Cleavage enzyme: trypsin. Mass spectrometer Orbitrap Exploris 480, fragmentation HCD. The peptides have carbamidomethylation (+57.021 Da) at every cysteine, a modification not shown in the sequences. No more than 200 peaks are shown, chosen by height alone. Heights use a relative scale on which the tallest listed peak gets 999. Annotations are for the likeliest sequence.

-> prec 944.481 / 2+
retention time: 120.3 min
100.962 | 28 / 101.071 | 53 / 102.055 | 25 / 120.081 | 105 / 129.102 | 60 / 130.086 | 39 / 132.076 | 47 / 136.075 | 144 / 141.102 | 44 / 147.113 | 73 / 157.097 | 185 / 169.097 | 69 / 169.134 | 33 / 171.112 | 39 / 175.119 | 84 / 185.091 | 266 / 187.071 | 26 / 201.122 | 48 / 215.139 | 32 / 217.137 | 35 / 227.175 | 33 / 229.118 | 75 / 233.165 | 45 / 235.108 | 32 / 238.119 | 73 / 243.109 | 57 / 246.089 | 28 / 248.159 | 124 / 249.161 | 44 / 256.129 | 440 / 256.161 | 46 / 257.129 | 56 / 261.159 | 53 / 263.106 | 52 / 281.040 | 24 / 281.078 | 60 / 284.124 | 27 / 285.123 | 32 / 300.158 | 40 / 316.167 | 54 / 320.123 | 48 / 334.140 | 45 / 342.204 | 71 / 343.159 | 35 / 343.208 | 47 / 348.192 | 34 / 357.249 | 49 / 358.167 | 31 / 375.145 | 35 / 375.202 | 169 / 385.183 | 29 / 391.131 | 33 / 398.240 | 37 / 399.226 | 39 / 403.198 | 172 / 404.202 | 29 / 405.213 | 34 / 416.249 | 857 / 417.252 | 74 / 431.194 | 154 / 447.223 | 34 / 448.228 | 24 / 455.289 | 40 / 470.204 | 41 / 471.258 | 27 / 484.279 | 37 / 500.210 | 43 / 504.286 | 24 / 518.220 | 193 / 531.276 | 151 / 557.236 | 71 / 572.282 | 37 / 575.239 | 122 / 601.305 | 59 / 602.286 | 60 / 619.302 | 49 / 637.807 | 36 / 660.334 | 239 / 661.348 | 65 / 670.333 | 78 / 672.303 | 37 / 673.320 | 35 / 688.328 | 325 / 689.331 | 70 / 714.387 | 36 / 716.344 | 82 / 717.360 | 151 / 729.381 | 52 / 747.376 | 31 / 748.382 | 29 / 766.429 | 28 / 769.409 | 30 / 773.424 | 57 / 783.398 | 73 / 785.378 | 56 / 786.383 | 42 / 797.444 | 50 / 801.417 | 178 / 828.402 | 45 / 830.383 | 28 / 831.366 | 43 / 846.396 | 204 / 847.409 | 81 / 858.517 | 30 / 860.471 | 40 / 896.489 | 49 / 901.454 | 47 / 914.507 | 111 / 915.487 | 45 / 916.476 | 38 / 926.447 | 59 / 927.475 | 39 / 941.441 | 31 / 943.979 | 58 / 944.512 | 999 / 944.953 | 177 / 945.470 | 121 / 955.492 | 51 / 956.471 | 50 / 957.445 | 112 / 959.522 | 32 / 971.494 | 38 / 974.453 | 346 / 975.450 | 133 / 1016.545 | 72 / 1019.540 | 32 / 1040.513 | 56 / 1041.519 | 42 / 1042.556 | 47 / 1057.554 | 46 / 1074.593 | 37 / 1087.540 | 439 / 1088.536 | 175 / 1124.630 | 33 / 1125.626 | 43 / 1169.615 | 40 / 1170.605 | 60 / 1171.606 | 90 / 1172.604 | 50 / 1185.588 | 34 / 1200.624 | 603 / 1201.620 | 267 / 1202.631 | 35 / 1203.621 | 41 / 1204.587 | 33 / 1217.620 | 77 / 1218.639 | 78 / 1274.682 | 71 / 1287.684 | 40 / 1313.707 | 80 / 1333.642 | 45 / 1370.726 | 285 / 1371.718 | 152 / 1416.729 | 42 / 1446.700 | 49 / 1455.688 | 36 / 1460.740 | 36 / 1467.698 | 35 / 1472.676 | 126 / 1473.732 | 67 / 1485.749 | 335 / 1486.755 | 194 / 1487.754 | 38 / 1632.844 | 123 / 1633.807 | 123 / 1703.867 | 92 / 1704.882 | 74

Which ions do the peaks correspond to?
101.071 imm(Q), 102.055 imm(E), 120.081 imm(F), 129.102 y1-H2O, 130.086 y1-NH3, 141.102 int PA-CO, 147.113 y1, 157.097 a2, 169.097 int PA, 171.112 int GI, 185.091 b2, 227.175 int IL, 238.119 b3-H2O, 248.159 y2, 249.161 y2 M+1, 256.129 b3, 284.124 int DPA, 316.167 int PAF, 320.123 int FDG, 334.140 int AFD, 375.202 a4, 385.183 b4-H2O, 398.240 y4-H2O, 399.226 y4-NH3, 403.198 b4, 404.202 b4 M+1, 416.249 y4, 417.252 y4 M+1, 431.194 int PAFD, 470.204 int WDPA, 484.279 int LLQE, 500.210 b5-H2O, 518.220 b5, 531.276 y5, 557.236 b6-H2O, 575.239 b6, 660.334 a7, 688.328 b7, 689.331 b7 M+1, 717.360 y6, 783.398 b8-H2O, 801.417 b8, 846.396 y7, 896.489 b9-H2O, 914.507 b9, 974.453 y8, 975.450 y8 M+1, 1042.556 b10, 1087.540 y9, 1088.536 y9 M+1, 1171.606 b11, 1172.604 b11 M+1, 1200.624 y10, 1201.620 y10 M+1, 1202.631 y10 M+2, 1313.707 y11, 1370.726 y12, 1371.718 y12 M+1, 1455.688 b13-NH3, 1485.749 y13, 1486.755 y13 M+1, 1487.754 y13 M+2, 1632.844 y14, 1703.867 y15, 1704.882 y15 M+1

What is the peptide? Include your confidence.
#1 SPAFDGILLQEWDPATK [99%]